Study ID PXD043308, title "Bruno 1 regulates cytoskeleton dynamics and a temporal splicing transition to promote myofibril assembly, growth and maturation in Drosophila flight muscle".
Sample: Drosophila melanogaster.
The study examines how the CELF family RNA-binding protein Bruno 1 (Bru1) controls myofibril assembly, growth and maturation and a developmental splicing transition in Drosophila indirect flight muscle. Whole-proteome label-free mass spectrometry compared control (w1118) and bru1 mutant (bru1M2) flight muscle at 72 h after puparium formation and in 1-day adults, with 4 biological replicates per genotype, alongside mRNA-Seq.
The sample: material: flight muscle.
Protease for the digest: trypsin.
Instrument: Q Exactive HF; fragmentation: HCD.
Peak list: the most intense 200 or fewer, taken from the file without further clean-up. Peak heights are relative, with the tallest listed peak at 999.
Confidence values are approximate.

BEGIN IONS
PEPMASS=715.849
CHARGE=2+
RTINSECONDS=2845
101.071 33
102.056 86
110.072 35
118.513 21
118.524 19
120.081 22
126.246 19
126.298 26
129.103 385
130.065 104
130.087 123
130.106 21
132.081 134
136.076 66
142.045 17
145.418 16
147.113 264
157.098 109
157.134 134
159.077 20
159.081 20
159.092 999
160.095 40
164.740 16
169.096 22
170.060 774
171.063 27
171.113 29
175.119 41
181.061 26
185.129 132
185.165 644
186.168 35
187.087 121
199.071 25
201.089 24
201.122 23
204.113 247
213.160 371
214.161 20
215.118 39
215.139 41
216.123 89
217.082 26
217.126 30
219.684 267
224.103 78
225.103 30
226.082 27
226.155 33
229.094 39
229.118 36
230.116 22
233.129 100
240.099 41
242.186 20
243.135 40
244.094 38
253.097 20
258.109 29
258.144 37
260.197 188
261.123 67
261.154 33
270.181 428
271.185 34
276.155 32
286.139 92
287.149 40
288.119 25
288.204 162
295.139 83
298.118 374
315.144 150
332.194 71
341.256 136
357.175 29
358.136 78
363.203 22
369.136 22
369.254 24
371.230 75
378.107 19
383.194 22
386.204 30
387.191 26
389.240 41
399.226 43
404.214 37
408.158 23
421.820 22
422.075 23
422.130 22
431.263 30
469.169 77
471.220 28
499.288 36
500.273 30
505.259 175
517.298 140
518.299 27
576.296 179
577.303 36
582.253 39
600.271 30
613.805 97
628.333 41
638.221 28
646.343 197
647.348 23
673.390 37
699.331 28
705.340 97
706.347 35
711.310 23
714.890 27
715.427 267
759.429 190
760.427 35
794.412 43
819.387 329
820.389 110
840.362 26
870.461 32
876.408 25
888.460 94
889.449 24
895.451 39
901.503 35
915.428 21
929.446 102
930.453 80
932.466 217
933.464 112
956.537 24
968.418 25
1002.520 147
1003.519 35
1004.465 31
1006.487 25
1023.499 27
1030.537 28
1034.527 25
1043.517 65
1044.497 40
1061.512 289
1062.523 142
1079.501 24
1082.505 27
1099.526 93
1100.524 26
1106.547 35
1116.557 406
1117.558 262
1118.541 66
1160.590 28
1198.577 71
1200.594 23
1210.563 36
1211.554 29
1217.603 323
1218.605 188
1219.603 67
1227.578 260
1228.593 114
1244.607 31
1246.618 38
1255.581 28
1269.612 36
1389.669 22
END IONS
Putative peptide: WQNNEIEQEIK, 99%
Monoisotopic mass: 1429.6838 Da | Intensity explained: 34% | Precursor neutral mass: 1429.683 Da
Fragment assignments:
imm(W)	159.092
y9	1116.557
y1-H2O	129.103
b2-NH3	298.118
y1	147.113
y9 isotope	1117.558
y10-NH3	1227.578
y5	646.343
y6	759.429
y2	260.197
b2	315.144
y8	1002.520
y4	517.298
y1-NH3	130.087
y10-H2O²⁺	613.805
y7	888.460
y9-NH3	1099.526
imm(E)	102.056
int. NNE	358.136
y3-H2O	371.230
y5-H2O	628.333
y3	389.240
imm(W) isotope	160.095
a2	287.149
y4-H2O	499.288
y6 isotope	760.427
y8 isotope	1003.519
imm(Q)	101.071
y7-H2O	870.461
y10	1244.607
y4-NH3	500.273
int. NEI	357.175
int. NNEI	471.220
y4 isotope	518.299
y9-NH3 isotope	1100.524
y5 isotope	647.348
y1-H2O isotope	130.106
y2-H2O	242.186